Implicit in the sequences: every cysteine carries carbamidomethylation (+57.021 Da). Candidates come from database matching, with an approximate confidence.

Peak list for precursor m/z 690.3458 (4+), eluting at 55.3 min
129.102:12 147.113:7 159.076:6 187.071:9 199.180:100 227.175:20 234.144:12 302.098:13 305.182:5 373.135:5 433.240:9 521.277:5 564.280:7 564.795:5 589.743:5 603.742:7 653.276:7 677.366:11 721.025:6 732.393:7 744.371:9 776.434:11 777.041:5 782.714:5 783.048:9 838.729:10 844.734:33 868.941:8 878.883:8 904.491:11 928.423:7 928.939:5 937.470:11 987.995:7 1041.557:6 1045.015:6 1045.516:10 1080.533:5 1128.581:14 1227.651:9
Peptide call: LIGEDAANTHTGDHVVSHQVLMGAASK
Posterior probability: 99%
Could also be: nothing close
PTMs: none | Formula: C116H188N36O40S | Theoretical neutral mass: 2757.3504 Da | Intensity explained: 87% | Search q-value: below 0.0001 | Protein match: Protein hu-li tai shao isoform X1 (LOC113496708, A0A7E5VTZ6) | Position in protein: 515-541 | Species: Trichoplusia ni
What each peak is: 129.102 y1-H2O, 147.113 y1, 159.076 TG internal, 187.071 GE internal, 199.180 a2, 227.175 b2, 234.144 y2, 302.098 GED internal, 305.182 y3, 373.135 GEDA internal, 433.240 y5, 521.277 y10^2, 564.280 y6, 564.795 y11^2, 677.366 y7, 732.393 y14^2, 744.371 y22^3, 776.434 y8, 782.714 y23^3, 783.048 y23^3 iso1, 844.734 y25^3, 868.941 y17^2, 904.491 y9, 937.470 y18^2, 987.995 y19^2, 1041.557 y10, 1045.015 y20^2, 1045.516 y20^2 iso1, 1080.533 y21^2, 1128.581 y11, 1227.651 y12

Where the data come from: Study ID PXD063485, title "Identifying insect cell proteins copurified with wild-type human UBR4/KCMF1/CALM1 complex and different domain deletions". Source organism: Trichoplusia ni. Recorded for this sample: strain: High Five cells; material: purified recombinant human UBR4/KCMF1/CALM1 complex with copurified insect proteins; extract: HisTrap affinity and size-exclusion purification. Digested with trypsin. Mass spectrometer Orbitrap Exploris 480, fragmentation HCD.